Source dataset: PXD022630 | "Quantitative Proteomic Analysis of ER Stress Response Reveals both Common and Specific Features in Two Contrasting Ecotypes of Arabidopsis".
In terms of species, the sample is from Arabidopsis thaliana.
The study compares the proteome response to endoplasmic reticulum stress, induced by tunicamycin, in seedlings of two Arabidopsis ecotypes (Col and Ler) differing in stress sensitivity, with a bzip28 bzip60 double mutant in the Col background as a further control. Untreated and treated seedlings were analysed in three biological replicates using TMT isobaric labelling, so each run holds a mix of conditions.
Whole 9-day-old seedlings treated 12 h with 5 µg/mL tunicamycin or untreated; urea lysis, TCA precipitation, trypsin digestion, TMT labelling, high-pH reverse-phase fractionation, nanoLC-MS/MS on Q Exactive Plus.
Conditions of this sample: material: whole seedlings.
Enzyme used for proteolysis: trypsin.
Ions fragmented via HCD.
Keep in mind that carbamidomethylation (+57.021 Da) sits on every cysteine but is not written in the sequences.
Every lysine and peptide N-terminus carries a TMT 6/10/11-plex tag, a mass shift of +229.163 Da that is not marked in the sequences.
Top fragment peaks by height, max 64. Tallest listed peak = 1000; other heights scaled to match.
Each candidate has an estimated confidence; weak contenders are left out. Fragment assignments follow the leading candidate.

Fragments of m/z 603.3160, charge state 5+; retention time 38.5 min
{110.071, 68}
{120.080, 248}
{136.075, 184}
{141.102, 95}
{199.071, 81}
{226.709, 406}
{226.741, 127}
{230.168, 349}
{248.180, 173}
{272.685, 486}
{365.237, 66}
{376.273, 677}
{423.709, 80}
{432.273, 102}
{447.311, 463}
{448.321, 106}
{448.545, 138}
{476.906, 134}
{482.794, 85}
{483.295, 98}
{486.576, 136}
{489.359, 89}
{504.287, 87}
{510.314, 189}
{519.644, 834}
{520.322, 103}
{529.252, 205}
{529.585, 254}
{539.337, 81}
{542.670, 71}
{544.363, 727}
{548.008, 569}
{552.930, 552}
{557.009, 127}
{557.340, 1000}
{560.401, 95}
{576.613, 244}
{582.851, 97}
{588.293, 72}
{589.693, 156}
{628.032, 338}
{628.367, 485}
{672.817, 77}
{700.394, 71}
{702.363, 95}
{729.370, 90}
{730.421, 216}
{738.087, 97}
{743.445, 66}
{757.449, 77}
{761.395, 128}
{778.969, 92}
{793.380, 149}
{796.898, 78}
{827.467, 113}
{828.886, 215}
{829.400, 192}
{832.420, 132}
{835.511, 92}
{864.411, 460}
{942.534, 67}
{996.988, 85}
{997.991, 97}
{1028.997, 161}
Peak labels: 110.071 -> imm. H, 230.168 -> whole tag, 272.685 -> y3(2+), 376.273 -> y1, 423.709 -> b5(2+), 447.311 -> y2, 448.321 -> y2+i, 448.545 -> b9(3+), 529.252 -> b11(3+), 529.585 -> b11(3+)+i, 544.363 -> y3, 552.930 -> b12(3+), 576.613 -> b13(3+), 730.421 -> y5, 761.395 -> y19(3+), 793.380 -> b11(2+), 828.886 -> b12(2+), 829.400 -> b5-17, 864.411 -> b13(2+), 1028.997 -> b16(2+)
Proposed sequence: TDREDVHM(ox)NIEAALTDLIGEPAK (0.99)
PTMs: oxidation on M8
Mass error: -6.7 ppm
Intensity explained: 43%
Bond coverage: 11 of 22
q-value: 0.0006